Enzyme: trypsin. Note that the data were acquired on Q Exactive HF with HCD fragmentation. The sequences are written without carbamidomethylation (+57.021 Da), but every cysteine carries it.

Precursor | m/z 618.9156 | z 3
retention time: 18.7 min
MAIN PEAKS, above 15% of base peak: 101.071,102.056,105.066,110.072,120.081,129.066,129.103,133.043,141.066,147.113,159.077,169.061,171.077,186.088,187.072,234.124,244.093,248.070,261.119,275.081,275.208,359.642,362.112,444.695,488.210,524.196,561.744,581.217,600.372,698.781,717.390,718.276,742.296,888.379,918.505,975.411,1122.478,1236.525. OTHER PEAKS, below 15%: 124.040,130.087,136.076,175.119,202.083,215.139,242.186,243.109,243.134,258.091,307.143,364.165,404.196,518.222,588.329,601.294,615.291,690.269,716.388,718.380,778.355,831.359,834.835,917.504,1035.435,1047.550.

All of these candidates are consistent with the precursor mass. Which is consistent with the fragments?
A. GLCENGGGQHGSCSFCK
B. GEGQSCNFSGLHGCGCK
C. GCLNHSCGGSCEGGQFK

The answer is B.

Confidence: 99%
Labelled peaks:
mz,ion
101.071,Imm-Q
102.056,Imm-E
110.072,Imm-H
120.081,Imm-F
129.103,y1-H2O
130.087,y1-NH3
133.043,Imm-C(cam)
147.113,y1
159.077,a2
169.061,b2-H2O
186.088,internal GQ
187.072,b2
244.093,b3
248.070,internal SC
275.081,internal CN
307.143,y2
359.642,y6++
362.112,internal SCN
364.165,y3
444.695,y8++
488.210,y9++
524.196,y4
561.744,y10++
581.217,y5
690.269,y12-NH3++
698.781,y12++
718.276,y6
742.296,y13++
831.359,y7
834.835,y15++
888.379,y8
975.411,y9
1122.478,y10
1236.525,y11